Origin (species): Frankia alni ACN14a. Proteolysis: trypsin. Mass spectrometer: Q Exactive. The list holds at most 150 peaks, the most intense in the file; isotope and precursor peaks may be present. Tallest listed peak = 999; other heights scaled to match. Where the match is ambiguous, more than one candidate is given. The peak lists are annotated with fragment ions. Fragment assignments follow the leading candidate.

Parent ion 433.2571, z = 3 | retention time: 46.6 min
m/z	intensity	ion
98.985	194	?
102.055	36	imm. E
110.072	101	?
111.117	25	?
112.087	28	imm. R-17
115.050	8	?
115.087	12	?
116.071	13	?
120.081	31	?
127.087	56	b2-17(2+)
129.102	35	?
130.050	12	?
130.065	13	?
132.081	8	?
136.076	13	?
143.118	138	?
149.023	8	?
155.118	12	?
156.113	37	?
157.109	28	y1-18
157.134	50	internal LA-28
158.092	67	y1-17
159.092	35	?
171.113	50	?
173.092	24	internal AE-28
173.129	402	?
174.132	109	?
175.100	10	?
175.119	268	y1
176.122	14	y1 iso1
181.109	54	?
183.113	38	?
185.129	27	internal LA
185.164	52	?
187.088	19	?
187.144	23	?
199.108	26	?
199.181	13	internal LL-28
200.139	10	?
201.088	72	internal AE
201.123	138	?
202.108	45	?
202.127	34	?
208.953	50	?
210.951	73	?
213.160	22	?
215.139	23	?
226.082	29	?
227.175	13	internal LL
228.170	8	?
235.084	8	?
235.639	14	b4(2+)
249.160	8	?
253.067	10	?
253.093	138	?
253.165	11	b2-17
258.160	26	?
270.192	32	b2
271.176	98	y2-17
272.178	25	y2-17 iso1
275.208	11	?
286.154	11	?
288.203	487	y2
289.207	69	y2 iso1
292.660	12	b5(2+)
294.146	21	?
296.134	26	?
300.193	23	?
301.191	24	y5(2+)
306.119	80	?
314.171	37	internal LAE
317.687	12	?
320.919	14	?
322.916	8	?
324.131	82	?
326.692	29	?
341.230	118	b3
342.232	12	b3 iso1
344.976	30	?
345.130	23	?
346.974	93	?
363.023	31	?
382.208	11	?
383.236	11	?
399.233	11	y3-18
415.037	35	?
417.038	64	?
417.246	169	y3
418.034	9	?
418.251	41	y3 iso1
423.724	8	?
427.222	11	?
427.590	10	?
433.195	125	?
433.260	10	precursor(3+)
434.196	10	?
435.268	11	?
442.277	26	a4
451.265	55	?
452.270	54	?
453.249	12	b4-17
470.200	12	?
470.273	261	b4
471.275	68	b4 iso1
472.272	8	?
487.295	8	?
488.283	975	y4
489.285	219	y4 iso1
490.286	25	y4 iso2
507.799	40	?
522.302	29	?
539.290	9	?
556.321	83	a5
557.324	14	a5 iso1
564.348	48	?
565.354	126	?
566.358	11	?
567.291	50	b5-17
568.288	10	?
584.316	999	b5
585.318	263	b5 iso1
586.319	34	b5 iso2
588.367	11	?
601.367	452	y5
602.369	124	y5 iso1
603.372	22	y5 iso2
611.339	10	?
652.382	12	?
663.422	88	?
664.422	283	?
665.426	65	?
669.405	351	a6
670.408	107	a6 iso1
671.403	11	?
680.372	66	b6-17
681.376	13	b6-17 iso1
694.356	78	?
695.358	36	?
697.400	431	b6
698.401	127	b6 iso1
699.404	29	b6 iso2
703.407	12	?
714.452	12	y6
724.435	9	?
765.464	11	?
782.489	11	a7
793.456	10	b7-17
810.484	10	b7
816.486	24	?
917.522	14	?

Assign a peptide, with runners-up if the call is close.
RLAENLLAELR
P(correct): 0.99
Likely also present: SIVLYLR/2 at m/z 432.27, with b2 201.123; b3 300.193; y3 451.265; y4 564.348; y5 663.422